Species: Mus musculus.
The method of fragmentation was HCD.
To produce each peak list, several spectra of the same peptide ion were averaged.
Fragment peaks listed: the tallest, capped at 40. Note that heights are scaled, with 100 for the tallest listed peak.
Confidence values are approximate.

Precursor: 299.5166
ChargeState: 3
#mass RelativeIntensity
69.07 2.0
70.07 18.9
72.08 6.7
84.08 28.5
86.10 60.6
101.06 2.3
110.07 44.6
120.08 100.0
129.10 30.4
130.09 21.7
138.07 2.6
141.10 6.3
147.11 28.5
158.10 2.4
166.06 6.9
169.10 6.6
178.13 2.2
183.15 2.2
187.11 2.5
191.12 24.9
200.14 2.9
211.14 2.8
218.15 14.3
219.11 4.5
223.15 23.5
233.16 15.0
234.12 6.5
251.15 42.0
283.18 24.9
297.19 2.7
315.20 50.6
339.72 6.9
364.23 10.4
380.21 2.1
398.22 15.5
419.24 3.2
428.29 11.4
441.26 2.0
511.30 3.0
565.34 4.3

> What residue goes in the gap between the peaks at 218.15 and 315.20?
Difference 97.05, in line with proline (P) (residue mass 97.05).

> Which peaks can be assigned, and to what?
147.11 is y1 | 218.15 is y2 | 315.20 is y3 | 158.10 is y3^2 | 428.29 is y4 | 565.34 is y5 | 283.18 is y5^2 | 339.72 is y6^2 | 219.11 is b2 | 129.10 is y1-H2O | 130.09 is y1-NH3 | 200.14 is y2-H2O | 297.19 is y3-H2O | 191.12 is a2 | 141.10 is int(PA-CO) | 169.10 is int(PA) | 183.15 is int(IP-CO) | 211.14 is int(IP) | 223.15 is int(LH-CO) | 251.15 is int(LH) | 364.23 is int(LHI) | 398.22 is int(FLH) | 419.24 is int(HIPA) | 511.30 is int(FLHI) | 70.07 is imm(P) | 84.08 is imm(K-NH3) | 86.10 is imm(L/I) | 110.07 is imm(H) | 120.08 is imm(F)

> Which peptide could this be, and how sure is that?
AFLHIPAK [99%]

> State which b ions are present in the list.
b2.

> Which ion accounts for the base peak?
The ion at m/z 120.08 is imm(F), corresponding to the immonium ion of phenylalanine.

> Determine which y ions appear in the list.
y1, y2, y3, y4, y5 and y6.

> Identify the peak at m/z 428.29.
The peak at m/z 428.29 comes from y4, that is, the last 4 residues (IPAK), charge 1+.